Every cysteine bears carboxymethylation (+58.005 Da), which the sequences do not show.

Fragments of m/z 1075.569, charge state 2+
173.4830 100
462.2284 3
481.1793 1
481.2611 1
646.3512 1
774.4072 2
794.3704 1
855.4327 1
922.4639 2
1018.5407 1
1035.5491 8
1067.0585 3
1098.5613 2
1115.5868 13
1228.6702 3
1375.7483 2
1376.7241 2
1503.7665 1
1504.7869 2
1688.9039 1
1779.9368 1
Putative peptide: KIEFEQFLPMLQAISNNK
Certainty: strong, 90%
Modifications: none | Elemental formula: C98H156N24O28S | Matched intensity: 29% | Backbone bonds with an ion: 7 of 17 | Order taken from the database: K1-Q6, M10-L11, A13-I14, S15-K18
Matched peaks:
173.4830 100 ?
462.2284 3 y4
481.1793 1 ?
481.2611 1 ?
646.3512 1 y6
774.4072 2 y7
794.3704 1 ?
855.4327 1 ?
922.4639 2 b7
1018.5407 1 y9
1035.5491 8 b8
1067.0585 3 precursor-17^2
1098.5613 2 y10-17
1115.5868 13 y10
1228.6702 3 y11
1375.7483 2 y12
1376.7241 2 b11
1503.7665 1 ?
1504.7869 2 b12
1688.9039 1 b14
1779.9368 1 ?

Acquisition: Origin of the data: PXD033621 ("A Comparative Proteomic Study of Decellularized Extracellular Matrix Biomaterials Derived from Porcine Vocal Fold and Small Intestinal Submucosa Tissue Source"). Biological source: Sus scrofa. The study compares the proteomes of decellularized extracellular matrix (dECM) biomaterials from two porcine tissue sources. Native vocal fold tissue, vocal fold dECM, and a commercial small intestinal submucosa dECM were each analysed in six runs. Conditions of this sample: material: vocal fold; treatment: native (not decellularized). The proteins had been digested by trypsin. Acquisition was done on Orbitrap Fusion.